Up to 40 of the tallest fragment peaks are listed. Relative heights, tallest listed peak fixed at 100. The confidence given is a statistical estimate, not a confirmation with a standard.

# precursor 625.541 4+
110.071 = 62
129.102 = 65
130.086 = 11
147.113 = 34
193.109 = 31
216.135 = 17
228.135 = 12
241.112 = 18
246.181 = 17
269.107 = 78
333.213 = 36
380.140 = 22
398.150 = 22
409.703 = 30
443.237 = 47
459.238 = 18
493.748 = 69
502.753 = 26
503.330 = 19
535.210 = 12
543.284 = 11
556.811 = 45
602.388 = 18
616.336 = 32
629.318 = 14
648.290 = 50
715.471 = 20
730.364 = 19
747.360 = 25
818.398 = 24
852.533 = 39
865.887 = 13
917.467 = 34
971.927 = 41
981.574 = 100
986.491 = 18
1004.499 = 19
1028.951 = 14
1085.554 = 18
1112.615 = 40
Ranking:
1. SKNLNPDGNDREYHETWPNGR (0.90)
PTMs: none
Chemical formula: C105H155N35O37
Explained intensity: 22%
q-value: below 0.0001
Source protein: Peptidase M14 carboxypeptidase A (Celly_0132, F0RG07)
Taxon: Cellulophaga lytica
Measured neutral mass: 2498.135 Da
Residues the ladder does not order: S1-K2, N3-N5, P6-D7, G8-E15, P18-R21
Peak assignments:
110.07	imm H
216.14	b2
443.24	y4
629.32	y5
648.29	y16³⁺
730.36	y6
865.89	y14²⁺
971.93	y16²⁺
1028.95	b17²⁺
Apparently also in the isolation window: HMEHLVAVSVK/2 at m/z 625.34, with y1 147.11, y2 246.18, b2 269.11, y3 333.21, b3 398.15, b4 535.21, y6 602.39, y7 715.47, b6 747.36, b7 818.40, y8 852.53, b8 917.47, y9 981.57, b9 1004.50, y10 1112.62

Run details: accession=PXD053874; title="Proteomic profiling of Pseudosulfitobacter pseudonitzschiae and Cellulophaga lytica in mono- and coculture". The study covers Cellulophaga lytica and Pseudosulfitobacter pseudonitzschiae. Sample conditions: material: cells from agar colonies; medium: RMAR agar (1.2% agar). The proteins had been digested by trypsin. The measurements used Orbitrap Exploris 480 as the mass spectrometer and HCD for fragmentation.